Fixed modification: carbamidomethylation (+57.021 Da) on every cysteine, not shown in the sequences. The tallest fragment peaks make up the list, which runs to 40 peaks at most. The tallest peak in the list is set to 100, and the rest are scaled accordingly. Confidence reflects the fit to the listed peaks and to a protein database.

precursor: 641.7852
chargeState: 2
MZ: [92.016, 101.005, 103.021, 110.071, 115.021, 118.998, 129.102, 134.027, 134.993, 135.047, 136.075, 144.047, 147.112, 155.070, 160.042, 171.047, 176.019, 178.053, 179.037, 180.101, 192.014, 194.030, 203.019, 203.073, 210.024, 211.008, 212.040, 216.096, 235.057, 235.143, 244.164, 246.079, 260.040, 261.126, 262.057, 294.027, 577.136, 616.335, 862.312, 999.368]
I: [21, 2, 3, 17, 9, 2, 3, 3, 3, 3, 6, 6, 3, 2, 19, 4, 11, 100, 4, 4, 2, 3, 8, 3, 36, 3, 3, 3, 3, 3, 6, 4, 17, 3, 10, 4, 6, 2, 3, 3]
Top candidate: LGIHSESCHGW
Conf.: 0.60
Observed mass: 1281.556 Da
Fragment annotation: y7 (862.312), y8 (999.368), Imm-H (110.071)

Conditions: This sample is of Mus musculus origin. The study examines how loss of the IQ-motif protein IQCN causes sperm head defects and fertilization failure. Calmodulin was immunoprecipitated from testes of wild-type and Iqcn knockout mice (two per group) and co-precipitated proteins were quantified label-free by LC-MS to find calmodulin-binding proteins altered by IQCN loss. Experimental condition: strain: C57BL/6J; material: testis; time: 8 weeks of age; extract: calmodulin immunoprecipitation eluate. The digestion used trypsin. Instrument for these spectra: Q Exactive HF. The peak lists were processed by MaxQuant, which moves fragments of known charge to their 1+ m/z.